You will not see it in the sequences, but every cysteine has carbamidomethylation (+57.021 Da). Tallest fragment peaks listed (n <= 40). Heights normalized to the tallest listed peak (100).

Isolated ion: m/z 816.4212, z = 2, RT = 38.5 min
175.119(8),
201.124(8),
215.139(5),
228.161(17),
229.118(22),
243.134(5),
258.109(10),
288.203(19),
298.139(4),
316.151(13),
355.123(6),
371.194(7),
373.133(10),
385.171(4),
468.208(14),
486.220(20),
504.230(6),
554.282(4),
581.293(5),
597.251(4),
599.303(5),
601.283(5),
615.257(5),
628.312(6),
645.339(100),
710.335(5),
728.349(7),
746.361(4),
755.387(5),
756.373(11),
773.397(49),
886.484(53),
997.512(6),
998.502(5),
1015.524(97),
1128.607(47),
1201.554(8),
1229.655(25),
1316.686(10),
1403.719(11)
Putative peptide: LDSSTIELQPMEIR [99%]
Modifications: none
Chemical formula: C69H118N18O25S
Theoretical neutral mass: 1630.8236 Da
Share of listed intensity explained: 86%
Assignments: y1 (175.119) | a2 (201.124) | int. TI (215.139) | b2 (229.118) | int. IE (243.134) | y2 (288.203) | b3-18 (298.139) | b3 (316.151) | int. ELQ (371.194) | b4-18 (385.171) | b5-18 (486.220) | b5 (504.230) | b6-18 (599.303) | y5-17 (628.312) | y5 (645.339) | b7-18 (728.349) | b7 (746.361) | y6-18 (755.387) | y6-17 (756.373) | y6 (773.397) | y7 (886.484) | y8-18 (997.512) | y8-17 (998.502) | y8 (1015.524) | y9 (1128.607) | y10 (1229.655) | y11 (1316.686) | y12 (1403.719)

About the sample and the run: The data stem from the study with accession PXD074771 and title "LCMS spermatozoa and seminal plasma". The sample was taken from Equus caballus. The proteins were cleaved with trypsin. Instrument and fragmentation method: Q Exactive HF, HCD.